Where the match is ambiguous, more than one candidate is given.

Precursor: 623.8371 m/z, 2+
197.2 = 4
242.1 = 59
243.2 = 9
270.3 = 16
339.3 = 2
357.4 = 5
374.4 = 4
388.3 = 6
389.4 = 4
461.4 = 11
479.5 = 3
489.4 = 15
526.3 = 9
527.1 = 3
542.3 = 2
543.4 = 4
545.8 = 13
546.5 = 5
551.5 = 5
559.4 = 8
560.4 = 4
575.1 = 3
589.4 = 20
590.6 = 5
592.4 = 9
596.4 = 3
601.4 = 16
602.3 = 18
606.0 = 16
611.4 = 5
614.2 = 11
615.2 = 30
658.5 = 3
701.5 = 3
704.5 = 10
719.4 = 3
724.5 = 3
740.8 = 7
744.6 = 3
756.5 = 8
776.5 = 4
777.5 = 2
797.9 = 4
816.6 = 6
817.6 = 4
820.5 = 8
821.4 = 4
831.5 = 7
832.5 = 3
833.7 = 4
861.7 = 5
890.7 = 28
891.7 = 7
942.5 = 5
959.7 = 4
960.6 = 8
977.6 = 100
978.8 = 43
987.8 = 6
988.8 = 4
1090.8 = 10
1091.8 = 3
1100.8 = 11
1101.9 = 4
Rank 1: [+57.0215]-VLSGEDKSNIK 75%
What each peak is:
- y3, 374.4
- y4, 461.4
- y5, 589.4
- y6, 704.5
- y7, 833.7
- y8, 890.7
- y9, 977.6
- y9^2, 489.4
- y10, 1090.8
- y10^2, 545.8
- b2, 270.3
- b5, 543.4
- b6, 658.5
- b10, 1100.8
- y7-17, 816.6
- y9-17, 960.6
- b3-18, 339.3
- a2, 242.1
- precursor-18^2, 615.2
- y7-17 M+1, 817.6
- y8 M+1, 891.7
- y9 M+1, 978.8
- y10 M+1, 1091.8
- b10 M+1, 1101.9

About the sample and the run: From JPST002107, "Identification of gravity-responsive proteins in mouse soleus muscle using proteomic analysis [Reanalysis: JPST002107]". Species: Mus musculus. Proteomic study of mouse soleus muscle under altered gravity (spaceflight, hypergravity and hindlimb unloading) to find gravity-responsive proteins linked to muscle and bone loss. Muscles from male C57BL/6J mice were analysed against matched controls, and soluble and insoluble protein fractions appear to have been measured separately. The protein sample was treated with trypsin for digestion. Precursors were fragmented using CID; instrument: LTQ Orbitrap Elite. Fragment masses are of low resolution, good to about 0.5 m/z.